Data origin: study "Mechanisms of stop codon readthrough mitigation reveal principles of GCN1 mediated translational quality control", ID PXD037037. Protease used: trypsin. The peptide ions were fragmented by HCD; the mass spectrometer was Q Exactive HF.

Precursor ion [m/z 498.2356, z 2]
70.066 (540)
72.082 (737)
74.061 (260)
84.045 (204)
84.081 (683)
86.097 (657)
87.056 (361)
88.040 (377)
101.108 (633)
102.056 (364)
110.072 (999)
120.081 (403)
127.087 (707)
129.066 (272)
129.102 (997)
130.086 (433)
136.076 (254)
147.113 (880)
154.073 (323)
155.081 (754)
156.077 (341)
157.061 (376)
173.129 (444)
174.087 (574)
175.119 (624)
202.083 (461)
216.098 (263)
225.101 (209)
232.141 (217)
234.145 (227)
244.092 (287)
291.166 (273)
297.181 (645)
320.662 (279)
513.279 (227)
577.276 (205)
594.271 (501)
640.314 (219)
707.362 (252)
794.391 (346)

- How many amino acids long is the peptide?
  The peptide is 10 residues long.

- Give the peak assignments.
  84.045	imm. E-H2O
84.081	imm. K-NH3
86.097	imm. L/I
87.056	a1
101.108	imm. K
102.056	imm. E
129.102	y1-H2O
130.086	y1-NH3
147.113	y1
174.087	a2
202.083	b2
234.145	y2
291.166	y3
594.271	y6
707.362	y7
794.391	y8

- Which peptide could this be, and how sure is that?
  1. NSSLSSEGSK	near certain, 99%

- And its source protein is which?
  Rho-GAP domain-containing protein (srgp-1, Q19370, Caenorhabditis elegans), residues 848 to 857.

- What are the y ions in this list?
  y1, y2, y3, y6, y7 and y8.